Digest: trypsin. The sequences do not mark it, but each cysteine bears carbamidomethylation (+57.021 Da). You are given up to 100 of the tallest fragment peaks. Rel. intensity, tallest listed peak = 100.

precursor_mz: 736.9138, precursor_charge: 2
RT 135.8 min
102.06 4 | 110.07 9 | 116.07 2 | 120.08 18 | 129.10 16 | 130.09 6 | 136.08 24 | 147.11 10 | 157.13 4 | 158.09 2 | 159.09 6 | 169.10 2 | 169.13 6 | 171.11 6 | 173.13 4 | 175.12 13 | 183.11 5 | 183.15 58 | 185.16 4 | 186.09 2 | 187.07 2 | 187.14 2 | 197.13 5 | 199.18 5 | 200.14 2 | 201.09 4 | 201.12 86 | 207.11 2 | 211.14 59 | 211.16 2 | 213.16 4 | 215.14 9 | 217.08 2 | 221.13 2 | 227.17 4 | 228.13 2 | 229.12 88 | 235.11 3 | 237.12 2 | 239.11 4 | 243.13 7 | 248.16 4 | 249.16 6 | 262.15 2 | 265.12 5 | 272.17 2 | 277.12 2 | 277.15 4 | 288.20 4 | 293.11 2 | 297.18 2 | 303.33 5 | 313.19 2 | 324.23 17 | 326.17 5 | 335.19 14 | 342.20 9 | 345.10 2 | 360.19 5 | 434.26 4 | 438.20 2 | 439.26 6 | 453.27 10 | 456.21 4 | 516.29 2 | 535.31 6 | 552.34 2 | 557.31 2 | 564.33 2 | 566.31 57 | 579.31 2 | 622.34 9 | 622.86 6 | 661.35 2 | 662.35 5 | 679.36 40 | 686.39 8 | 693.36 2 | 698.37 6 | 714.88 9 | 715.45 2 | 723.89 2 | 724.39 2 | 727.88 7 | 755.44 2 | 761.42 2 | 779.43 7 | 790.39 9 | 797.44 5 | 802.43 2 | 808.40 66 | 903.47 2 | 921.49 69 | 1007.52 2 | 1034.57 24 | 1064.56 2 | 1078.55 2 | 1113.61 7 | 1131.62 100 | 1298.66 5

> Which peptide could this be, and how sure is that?
DLLPLIEGSTVSTK [firm]

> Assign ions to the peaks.
147.11: y(1), 248.16: y(2), 335.19: y(3), 434.26: y(4), 535.31: y(5), 622.34: y(6), 679.36: y(7), 808.40: y(8), 921.49: y(9), 1034.57: y(10), 1131.62: y(11), 566.31: y(11)++, 622.86: y(12)++, 229.12: b(2), 342.20: b(3), 439.26: b(4), 552.34: b(5), 129.10: y(1)-H2O, 130.09: y(1)-NH3, 661.35: y(7)-H2O, 790.39: y(8)-H2O, 903.47: y(9)-H2O, 1113.61: y(11)-H2O, 557.31: y(11)-H2O++, 201.12: a(2), 183.15: int(LP-CO), 187.07: int(EG), 199.18: int(LL-CO), 211.14: int(LP), 215.14: int(IE-CO), 227.17: int(LL), 243.13: int(IE), 324.23: int(LLP), 453.27: int(PLIE), 102.06: imm. E

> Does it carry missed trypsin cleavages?
There are none.

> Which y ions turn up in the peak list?
y1, y2, y3, y4, y5, y6, y7, y8, y9, y10, y11 and y12.

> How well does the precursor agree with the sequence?
Compared with the calculated m/z (736.9140), the error amounts to -0.2 ppm.